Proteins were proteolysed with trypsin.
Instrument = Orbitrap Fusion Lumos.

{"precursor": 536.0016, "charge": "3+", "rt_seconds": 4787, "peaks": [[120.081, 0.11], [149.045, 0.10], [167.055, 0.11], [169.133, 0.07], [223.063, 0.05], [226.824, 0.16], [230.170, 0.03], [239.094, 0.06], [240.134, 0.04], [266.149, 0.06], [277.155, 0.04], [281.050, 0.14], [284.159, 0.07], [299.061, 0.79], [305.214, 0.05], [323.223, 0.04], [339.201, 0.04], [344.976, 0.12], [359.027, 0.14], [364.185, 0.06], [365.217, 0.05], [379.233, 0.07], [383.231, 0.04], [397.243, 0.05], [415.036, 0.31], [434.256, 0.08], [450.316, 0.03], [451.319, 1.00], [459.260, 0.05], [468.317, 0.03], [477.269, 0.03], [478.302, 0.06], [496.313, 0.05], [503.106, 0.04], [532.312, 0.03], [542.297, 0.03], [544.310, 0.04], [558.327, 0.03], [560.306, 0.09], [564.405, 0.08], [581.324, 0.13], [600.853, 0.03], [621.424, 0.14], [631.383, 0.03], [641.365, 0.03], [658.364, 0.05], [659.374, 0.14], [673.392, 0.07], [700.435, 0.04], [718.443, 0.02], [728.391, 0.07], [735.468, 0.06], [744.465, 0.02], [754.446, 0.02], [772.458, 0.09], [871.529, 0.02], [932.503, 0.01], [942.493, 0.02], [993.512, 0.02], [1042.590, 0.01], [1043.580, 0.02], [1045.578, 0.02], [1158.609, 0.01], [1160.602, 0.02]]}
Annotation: 169.133 is a2 | 266.149 is int. PVS-H2O | 284.159 is int. PVS | 305.214 is whole tag | 364.185 is int. SIY | 365.217 is b4-H2O | 383.231 is b4 | 397.243 is int. PVSI | 451.319 is y1 | 468.317 is a5 | 477.269 is int. SIYL | 478.302 is b5-H2O | 496.313 is b5 | 560.306 is int. PVSIY | 564.405 is y2 | 621.424 is y3 | 631.383 is a6 | 641.365 is b6-H2O | 659.374 is b6 | 673.392 is int. PVSIYL | 718.443 is y4-NH3 | 735.468 is y4 | 744.465 is a7 | 754.446 is b7-H2O | 772.458 is b7 | 871.529 is b8 | 1042.590 is b10
Hits:
1. VPVSIYLVNGIK[+304.2071], 95%
PTMs: a TMTpro tag on K12
Elemental formula: C70[13C]7H129N15[15N]2O19
Precursor mass error: +0.2 ppm
Bond coverage: 8 of 11
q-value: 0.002
Measured neutral mass: 1604.983 Da
Order taken from the database: V1-S4